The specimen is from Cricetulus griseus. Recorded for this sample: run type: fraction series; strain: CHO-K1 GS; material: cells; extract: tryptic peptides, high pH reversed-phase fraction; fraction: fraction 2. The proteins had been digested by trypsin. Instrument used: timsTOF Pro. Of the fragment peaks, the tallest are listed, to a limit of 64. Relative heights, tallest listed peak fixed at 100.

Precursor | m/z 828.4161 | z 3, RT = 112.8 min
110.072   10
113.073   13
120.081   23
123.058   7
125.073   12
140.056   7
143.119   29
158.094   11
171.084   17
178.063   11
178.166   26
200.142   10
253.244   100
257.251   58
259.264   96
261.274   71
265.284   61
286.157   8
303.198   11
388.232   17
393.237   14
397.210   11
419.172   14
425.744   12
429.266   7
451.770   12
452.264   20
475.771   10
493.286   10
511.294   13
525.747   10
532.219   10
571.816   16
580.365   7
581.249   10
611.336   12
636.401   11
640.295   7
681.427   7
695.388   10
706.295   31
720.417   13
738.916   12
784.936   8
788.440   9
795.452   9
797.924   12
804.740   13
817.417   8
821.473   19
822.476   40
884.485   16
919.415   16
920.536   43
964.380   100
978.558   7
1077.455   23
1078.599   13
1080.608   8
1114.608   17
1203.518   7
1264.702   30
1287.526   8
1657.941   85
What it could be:
1. [TMTpro]-QLSSTVTGLTNIEEENC[Carbamidomethyl]QR (high, 90%)
Modified residues: a TMTpro tag on the N-terminus and carbamidomethylation on C17; Molecular formula: C95[13C]7H172N28[15N]2O39S; Calculated monoisotopic mass: 2482.2294 Da; Mass error: -1.2 ppm; Share of listed intensity explained: 18%; Backbone bonds with an ion: 7 of 18; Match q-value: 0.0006; Precursor neutral mass: 2482.226 Da; Order not fixed by the main ion series: Q1-S4, T7-G8, L9-N11, E15-R19
Identified fragments: {"y7": 964.38, "b6": 920.54, "y5": 706.30, "y8": 1077.46, "b5": 821.47, "b4": 720.42, "b8": 1078.60, "y1-17": 158.09}